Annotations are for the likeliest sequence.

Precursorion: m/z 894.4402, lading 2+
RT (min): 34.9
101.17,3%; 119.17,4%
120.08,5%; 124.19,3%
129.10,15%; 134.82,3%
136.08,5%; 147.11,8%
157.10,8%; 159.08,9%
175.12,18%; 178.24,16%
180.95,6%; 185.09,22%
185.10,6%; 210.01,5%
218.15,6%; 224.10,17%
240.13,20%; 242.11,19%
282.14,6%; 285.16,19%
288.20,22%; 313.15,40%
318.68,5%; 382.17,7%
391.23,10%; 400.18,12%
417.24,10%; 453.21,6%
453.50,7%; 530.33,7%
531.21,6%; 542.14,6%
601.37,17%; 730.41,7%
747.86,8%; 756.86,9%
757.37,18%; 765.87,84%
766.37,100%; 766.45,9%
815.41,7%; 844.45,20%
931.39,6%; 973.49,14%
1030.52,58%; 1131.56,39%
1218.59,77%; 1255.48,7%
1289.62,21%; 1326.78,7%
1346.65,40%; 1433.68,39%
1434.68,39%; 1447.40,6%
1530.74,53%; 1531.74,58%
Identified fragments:
| m/z | ion |
|---|---|
| 175.12 | y1 +R |
| 288.20 | y2 +L |
| 417.24 | y3 +E |
| 530.33 | y4 +L |
| 601.37 | y5 +A |
| 730.41 | y6 +E |
| 844.45 | y7 +N |
| 973.49 | y8 +E |
| 1030.52 | y9 +G |
| 1131.56 | y10 +T |
| 1218.59 | y11 +S |
| 1289.62 | y12 +A |
| 1346.65 | y13 +G |
| 1433.68 | y14 +S |
| 1530.74 | y15 +P |
| 765.87 | y15++ |
| 815.41 | y16++ +V |
| 159.08 | b2 +AS |
| 756.86 | y15-H2O++ |
| 757.37 | y15-NH3++ |
| 240.13 | b3-H2O |
| 157.10 | int(PS-CO) |
| 185.09 | int(PS) |
| 224.10 | int(PSG-H2O) |
| 242.11 | int(PSG) |
| 313.15 | int(PSGA) |
| 400.18 | int(PSGAS) |
| 766.37 | y15++ isotope |
| 1434.68 | y14 isotope |
| 1531.74 | y15 isotope |
Candidate: ASVPSGASTGENEALELR
Assignment confidence: confident, 99%
Bond coverage: 16 of 17
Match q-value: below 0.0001
Protein: Enolase (eno, A0A2A6EF08)
Location: 34-51
Taxon: Prevotella intermedia
Observed mass: 1786.866 Da
Residues whose order the peaks leave open: A1-S2

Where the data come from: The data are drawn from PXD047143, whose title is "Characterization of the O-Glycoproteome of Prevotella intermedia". The sample is from Prevotella intermedia ATCC 25611 = DSM 20706. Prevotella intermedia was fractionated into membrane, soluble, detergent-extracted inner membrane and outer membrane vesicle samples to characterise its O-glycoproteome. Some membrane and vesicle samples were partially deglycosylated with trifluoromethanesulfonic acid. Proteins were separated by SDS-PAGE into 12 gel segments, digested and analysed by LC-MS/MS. Sample details: strain: ATCC 25611. Proteins were cut into peptides with trypsin. Analysis was carried out on Orbitrap Fusion Lumos.